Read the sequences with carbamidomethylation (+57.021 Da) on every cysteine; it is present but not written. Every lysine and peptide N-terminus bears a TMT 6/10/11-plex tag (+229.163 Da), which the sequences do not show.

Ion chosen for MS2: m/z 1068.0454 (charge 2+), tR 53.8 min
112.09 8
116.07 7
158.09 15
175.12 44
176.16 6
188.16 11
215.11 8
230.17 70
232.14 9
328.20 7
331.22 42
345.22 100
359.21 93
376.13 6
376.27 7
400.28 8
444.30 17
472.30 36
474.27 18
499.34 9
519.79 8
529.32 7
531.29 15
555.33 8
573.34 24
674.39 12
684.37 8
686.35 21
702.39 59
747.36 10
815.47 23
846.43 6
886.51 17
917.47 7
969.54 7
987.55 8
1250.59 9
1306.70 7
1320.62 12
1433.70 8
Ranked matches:
#1 EITELATCAAVSEADIGR | high, 99%
Chemical formula: C86[13C]4H152N23[15N]O33S | Calculated monoisotopic mass: 2134.0779 Da | Precursor error: -0.8 ppm | Share of listed intensity explained: 84% | Species: Mus musculus | Observed mass: 2134.076 Da | Residues the ladder does not order: C8-A9, S12-E13, A14-D15
Interpreted peaks: 112.09 [imm R-NH3], 158.09 [y1-NH3], 175.12 [y1], 215.11 [y2-NH3], 230.17 [intact tag], 232.14 [y2], 328.20 [y3-NH3], 331.22 [a1], 345.22 [y3], 359.21 [b1], 444.30 [a2], 472.30 [b2], 531.29 [y5], 555.33 [b3-H2O], 573.34 [b3], 674.39 [a4], 684.37 [b4-H2O], 702.39 [b4], 747.36 [y7], 815.47 [b5], 846.43 [y8], 886.51 [b6], 917.47 [y9], 969.54 [b7-H2O], 987.55 [b7], 1320.62 [y13], 1433.70 [y14]

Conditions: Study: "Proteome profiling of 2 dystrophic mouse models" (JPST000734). Sample from Mus musculus. Experimental condition: strain: C57BL/6 background; material: tibialis anterior muscle; health: mixed: healthy and Duchenne muscular dystrophy models; time: 16 weeks of age; multiplexed genotypes: wild type, mdx, mdx52 (3 mice each); fraction: IEF fraction 11. Digestion was done with trypsin. These are HCD spectra acquired on Q Exactive.